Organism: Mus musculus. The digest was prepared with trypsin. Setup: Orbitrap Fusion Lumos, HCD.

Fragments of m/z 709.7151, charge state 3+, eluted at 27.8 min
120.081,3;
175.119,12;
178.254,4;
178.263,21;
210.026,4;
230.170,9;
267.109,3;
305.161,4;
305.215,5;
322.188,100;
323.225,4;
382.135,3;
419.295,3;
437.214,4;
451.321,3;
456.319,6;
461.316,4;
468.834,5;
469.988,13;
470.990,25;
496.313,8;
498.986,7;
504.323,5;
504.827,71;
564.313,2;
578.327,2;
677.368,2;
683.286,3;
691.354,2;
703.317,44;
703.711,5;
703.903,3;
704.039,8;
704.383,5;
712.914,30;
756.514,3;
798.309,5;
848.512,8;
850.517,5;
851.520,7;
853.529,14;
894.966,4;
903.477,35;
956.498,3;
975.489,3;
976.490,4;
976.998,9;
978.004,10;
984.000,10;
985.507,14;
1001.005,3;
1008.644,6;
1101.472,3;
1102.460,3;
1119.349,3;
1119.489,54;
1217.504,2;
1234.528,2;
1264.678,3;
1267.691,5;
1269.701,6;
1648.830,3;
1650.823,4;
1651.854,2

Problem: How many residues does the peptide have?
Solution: Residues: 12.

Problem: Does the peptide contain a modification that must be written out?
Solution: Yes, modified as follows: a TMTpro tag on the N-terminus, a TMTpro tag on K2 and deamidation on N3.

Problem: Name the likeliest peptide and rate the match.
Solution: (tmtpro)-RK(tmtpro)N(deam)GLMDHEDFR (99%)

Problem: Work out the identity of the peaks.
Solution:
m/z 322.188: y2
m/z 504.827: b3++
m/z 1119.489: y9
m/z 703.317: y5
m/z 903.477: b10++
m/z 712.914: b7++
m/z 175.119: y1
m/z 704.039: precursor-NH3+++
m/z 496.313: b3-NH3++
m/z 1008.644: b3
m/z 703.711: precursor-H2O+++
m/z 305.215: tag ion
m/z 305.161: y2-NH3
m/z 894.966: b10-NH3++
m/z 437.214: y3
m/z 461.316: b1
m/z 1102.460: y9-NH3
m/z 1101.472: y9-H2O
m/z 267.109: internal HE
m/z 703.903: b7-H2O++
m/z 382.135: internal DHE
m/z 120.081: F immonium
m/z 1234.528: y10

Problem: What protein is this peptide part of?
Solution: Alpha-actinin-2 (Actn2, Q9JI91), residues 768 to 779.

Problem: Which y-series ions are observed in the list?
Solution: y1, y2, y3, y5, y9 and y10.